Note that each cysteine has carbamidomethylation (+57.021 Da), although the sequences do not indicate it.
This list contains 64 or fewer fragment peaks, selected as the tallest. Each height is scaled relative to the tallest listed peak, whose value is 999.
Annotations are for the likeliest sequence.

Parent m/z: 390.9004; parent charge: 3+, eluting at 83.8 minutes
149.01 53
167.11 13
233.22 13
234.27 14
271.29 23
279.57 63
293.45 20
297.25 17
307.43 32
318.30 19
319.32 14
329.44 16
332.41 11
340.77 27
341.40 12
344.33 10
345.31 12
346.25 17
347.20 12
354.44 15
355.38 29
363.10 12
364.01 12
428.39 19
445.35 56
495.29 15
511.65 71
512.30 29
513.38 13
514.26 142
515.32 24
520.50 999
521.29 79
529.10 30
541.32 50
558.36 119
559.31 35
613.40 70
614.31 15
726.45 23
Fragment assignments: [(445.35, "y4"), (558.36, "y5 +I"), (514.26, "b4"), (613.40, "b5 +V"), (307.43, "b5++"), (726.45, "b6 +I"), (520.50, "b9++ +KAN"), (541.32, "y5-NH3"), (515.32, "b4 iso1"), (559.31, "y5 iso1"), (614.31, "b5 iso1")]
Interpretation: RLEDVIKANI
Probability correct: 90%
PTMs: none
Chemical formula: C51H91N15O16
Calculated monoisotopic mass: 1169.6768 Da
Cleavages seen: 4 of 9
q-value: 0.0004
Protein match: Thioredoxin-2 (Trx2, Q9V429)
Residues the ladder does not order: R1-D4, K7-N9

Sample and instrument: In terms of species, the sample is from Drosophila melanogaster. Conditions of this sample: material: whole larvae; genotype: act-Gal4, Gal80ts > UAS-Ihog-RFP; treatment: RFP-Trap pull-down of Ihog-RFP; time: 18 h transgene expression; extract: RFP-Trap immunoprecipitate. Proteins were digested with trypsin. Instrument: LTQ Orbitrap Velos (fragmentation by CID). The fragment scans are low resolution (about ±0.5 m/z).